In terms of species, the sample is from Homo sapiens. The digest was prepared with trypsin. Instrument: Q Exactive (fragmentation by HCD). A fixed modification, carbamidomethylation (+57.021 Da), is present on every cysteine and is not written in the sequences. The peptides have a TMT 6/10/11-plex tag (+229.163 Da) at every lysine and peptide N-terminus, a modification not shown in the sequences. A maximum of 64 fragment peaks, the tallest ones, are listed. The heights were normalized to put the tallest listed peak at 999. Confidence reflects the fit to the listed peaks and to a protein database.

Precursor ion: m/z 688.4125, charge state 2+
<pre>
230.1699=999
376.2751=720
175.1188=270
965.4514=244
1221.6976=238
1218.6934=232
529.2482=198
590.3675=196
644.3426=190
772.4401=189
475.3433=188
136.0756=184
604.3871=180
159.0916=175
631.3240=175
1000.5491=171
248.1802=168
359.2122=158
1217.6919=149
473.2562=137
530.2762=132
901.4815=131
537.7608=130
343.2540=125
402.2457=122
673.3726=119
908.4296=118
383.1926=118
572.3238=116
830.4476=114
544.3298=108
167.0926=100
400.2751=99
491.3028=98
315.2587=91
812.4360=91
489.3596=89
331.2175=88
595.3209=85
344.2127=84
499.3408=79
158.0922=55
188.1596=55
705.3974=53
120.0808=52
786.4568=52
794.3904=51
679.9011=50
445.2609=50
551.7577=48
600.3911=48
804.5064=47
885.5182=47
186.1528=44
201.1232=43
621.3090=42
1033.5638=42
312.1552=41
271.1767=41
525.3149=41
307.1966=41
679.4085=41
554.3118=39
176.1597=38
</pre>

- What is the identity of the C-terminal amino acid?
  It is lysine (K).

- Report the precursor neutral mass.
  The m/z less the proton mass (1.00728), all multiplied by 2, is 1374.810 Da.

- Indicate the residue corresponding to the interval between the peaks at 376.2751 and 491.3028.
  The spacing of 115.0277 matches aspartate (D), whose residue mass is 115.0269.

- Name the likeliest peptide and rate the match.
  1. ENVTVLDK | secure

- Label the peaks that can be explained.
  230.1699 cleaved tag | 331.2175 a1 | 359.2122 b1 | 376.2751 y1 | 445.2609 a2 | 473.2562 b2 | 491.3028 y2 | 544.3298 a3 | 554.3118 b3-H2O | 572.3238 b3 | 604.3871 y3 | 673.3726 b4 | 679.4085 prec-H2O++ | 679.9011 prec-NH3++ | 772.4401 b5 | 804.5064 y5 | 885.5182 b6 | 1000.5491 b7

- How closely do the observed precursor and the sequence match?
  The calculated m/z is 688.4135, so the error is -1.4 ppm.